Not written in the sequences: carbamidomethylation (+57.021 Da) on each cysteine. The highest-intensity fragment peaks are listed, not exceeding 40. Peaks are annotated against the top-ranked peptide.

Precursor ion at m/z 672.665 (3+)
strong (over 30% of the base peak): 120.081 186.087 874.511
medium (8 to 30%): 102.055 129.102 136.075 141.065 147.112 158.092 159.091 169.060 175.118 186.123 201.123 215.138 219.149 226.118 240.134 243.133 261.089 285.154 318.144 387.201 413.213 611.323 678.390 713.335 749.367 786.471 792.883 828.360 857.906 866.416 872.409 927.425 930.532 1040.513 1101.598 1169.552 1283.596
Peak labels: y(1) +K = 147.112; y(3) +HE = 413.213; y(5) +HY = 713.335; y(6) +D = 828.360; y(7) +V = 927.425; y(8) +L = 1040.513; y(9) +E = 1169.552; y(10) +N = 1283.596; y(12)++ +TL = 749.367; y(13)++ +S = 792.883; y(14)++ +F = 866.416; b(2) +AN = 186.087; b(3) +V = 285.154; y(1)-H2O = 129.102; y(14)-NH3++ = 857.906; b(2)-NH3 = 169.060; a(2) = 158.092; TL internal = 215.138; EL internal = 243.133; Imm-E = 102.055; Imm-F = 120.081; Imm-Y = 136.075
Interpretation: ANVFSTLNELVDHYHEK [0.99]
Elemental formula: C90H134N24O29
Theoretical neutral mass: 2014.9749 Da
Bonds covered: 12 of 16
Source protein: Tyrosine-protein kinase (LOC116293580, A0A6P8HKI4)
Location: 186-202
Neutral mass: 2014.973 Da
Order not shown by the fragments: A1-N2, T6-L7, H13-Y14, H15-E16

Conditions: The sample under study is from Actinia fragacea. Sample conditions: material: nematocysts; extract: SDT buffer protein extract, trypsin digest. Peptides were generated by digestion with trypsin. The peptides were measured on Q Exactive HF.